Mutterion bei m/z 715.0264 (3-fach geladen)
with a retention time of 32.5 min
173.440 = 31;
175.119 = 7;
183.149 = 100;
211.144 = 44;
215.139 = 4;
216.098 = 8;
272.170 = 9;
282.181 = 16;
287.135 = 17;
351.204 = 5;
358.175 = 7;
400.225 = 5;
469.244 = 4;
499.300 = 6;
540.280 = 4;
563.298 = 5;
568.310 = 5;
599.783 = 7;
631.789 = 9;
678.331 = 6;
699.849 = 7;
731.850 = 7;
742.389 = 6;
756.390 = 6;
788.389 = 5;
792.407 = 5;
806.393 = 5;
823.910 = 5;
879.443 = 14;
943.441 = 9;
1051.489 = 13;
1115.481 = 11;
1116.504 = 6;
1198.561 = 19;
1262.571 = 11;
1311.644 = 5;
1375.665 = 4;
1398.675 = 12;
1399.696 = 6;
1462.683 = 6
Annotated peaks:
* 175.119 = y1
* 563.298 = y5
* 678.331 = y6
* 806.393 = y7
* 943.441 = y8
* 1115.481 = y10
* 1262.571 = y11
* 631.789 = y11^2
* 1375.665 = y12
* 1462.683 = y13
* 731.850 = y13^2
* 788.389 = y14^2
* 823.910 = y15^2
* 211.144 = b2
* 282.181 = b3
* 568.310 = b6
* 499.300 = y5-CH4SO
* 742.389 = y7-CH4SO
* 879.443 = y8-CH4SO
* 1198.561 = y11-CH4SO
* 599.783 = y11-CH4SO^2
* 699.849 = y13-CH4SO^2
* 756.390 = y14-CH4SO^2
* 351.204 = b4-H2O
* 183.149 = a2
* 216.098 = internal-SQ
* 287.135 = internal-ASQ
* 358.175 = internal-ASQA
* 400.225 = internal-LASQ
Possible identities: {"[+26.0157]-ALASQALSIFGDHQDVM[+15.9949]AAR": "fairly confident"}
Calculated monoisotopic mass: 2142.0528 Da | Precursor error: +2.1 ppm | Cleavages seen: 13 of 19 | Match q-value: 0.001 | Protein match: Pyruvate:ferredoxin oxidoreductase (pfo, Q183B6) | Location: 115-134 | Precursor neutral mass: 2142.057 Da | Order taken from the database: A1-L2, S4-Q5, G11-D12, V16-A19

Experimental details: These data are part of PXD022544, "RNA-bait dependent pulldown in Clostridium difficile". This sample is of Clostridioides difficile 630 origin. Recorded for this sample: strain: 630; material: cell lysate; extract: RNA-bait pull-down eluate (streptavidin beads). Protein digestion was performed with trypsin. Note that the data were acquired on Orbitrap Fusion with HCD fragmentation.